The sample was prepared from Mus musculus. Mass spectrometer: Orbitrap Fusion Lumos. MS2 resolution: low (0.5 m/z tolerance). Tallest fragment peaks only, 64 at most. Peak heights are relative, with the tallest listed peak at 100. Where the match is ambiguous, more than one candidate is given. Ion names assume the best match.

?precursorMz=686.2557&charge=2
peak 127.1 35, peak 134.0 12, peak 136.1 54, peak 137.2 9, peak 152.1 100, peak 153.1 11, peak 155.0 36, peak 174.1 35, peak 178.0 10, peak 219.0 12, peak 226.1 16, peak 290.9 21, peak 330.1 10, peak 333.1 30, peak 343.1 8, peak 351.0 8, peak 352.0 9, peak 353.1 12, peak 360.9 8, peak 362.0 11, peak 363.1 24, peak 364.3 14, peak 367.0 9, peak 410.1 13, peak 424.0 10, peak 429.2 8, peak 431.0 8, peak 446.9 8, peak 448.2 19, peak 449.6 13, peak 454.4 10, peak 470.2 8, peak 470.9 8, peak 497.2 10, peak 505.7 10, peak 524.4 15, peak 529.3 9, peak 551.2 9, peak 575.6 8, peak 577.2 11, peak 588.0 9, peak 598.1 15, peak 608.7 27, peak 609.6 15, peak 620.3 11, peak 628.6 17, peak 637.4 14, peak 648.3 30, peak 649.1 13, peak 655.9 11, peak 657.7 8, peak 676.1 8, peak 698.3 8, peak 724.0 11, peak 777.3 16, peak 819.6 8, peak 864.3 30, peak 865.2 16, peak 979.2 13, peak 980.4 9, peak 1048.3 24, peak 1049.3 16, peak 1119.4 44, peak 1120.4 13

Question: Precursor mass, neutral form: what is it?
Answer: Neutral mass = 2 × (m/z − 1.00728) = 1370.497 Da.

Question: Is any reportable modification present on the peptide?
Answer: Yes, it carries phosphorylation on S4.

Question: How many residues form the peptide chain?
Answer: 13 amino acid residues.

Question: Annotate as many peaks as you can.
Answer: y3 +ASR at 333.1; y4 +D at 448.2; y5 +E at 577.2; y6 +A at 648.3; y7 +E at 777.3; y8 +S at 864.3; y9 +D at 979.2; y12++ +PAS[Phospho] at 657.7; b2 +GP at 155.0; b3 +A at 226.1; y10-H3PO4 at 1048.3; y11-H3PO4 at 1119.4; b5-H3PO4 at 410.1; a2 at 127.1; precursor-H3PO4++ at 637.4; y6 iso1 at 649.1; y8 iso1 at 865.2; y9 iso1 at 980.4; y10-H3PO4 iso1 at 1049.3; y11-H3PO4 iso1 at 1120.4

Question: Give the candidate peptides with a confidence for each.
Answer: GPAS[Phospho]DSEAEDASR
Estimated probability: 98%